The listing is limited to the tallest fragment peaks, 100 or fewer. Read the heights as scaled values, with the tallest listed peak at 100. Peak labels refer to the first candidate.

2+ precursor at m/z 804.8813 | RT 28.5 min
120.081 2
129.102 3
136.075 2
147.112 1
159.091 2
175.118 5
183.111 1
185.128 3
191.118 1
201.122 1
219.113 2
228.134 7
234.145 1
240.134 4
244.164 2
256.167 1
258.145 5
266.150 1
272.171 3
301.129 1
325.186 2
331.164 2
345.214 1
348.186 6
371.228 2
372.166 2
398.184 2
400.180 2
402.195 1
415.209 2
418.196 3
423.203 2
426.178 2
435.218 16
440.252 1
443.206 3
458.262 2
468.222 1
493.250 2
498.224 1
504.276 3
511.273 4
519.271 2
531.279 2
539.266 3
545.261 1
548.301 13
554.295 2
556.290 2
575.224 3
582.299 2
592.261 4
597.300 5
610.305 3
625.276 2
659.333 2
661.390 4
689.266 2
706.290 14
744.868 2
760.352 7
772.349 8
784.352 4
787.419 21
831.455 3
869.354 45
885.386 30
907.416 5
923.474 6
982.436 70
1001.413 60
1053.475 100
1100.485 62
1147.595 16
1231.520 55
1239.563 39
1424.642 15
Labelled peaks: 136.075 immonium Y | 159.091 immonium W | 175.118 y(1)+ | 185.128 b(2)+ | 256.167 b(3)+ | 301.129 int(NW) | 372.166 int(ANW) | 426.178 y(6)-H2O++ | 539.266 b(5)-NH3+ | 556.290 b(5)+ | 575.224 y(4)-NH3+ | 610.305 b(6)-NH3+ | 689.266 y(5)-NH3+ | 706.290 y(5)+ | 869.354 y(6)+ | 982.436 y(7)+ | 1053.475 y(8)+ | 1239.563 y(9)+ | 1424.642 y(11)+
Putative IDs:
  LAANWALYNC[+57.0215]QER 0.99
Chemical formula: C70H105N21O21S; Calculated monoisotopic mass: 1607.7515 Da; Error: -2.1 ppm; Explained intensity: 43%; Protein match: Phosphoenolpyruvate carboxylase (PPAR00522_LOCUS15599, A0A7S0V6Q7); Precursor neutral mass: 1607.748 Da

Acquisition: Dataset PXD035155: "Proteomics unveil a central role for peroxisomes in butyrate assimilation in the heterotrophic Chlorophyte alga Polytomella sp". Sample: Polytomella sp. SAG 198.80. Enzyme: trypsin. Run on Q Exactive HF.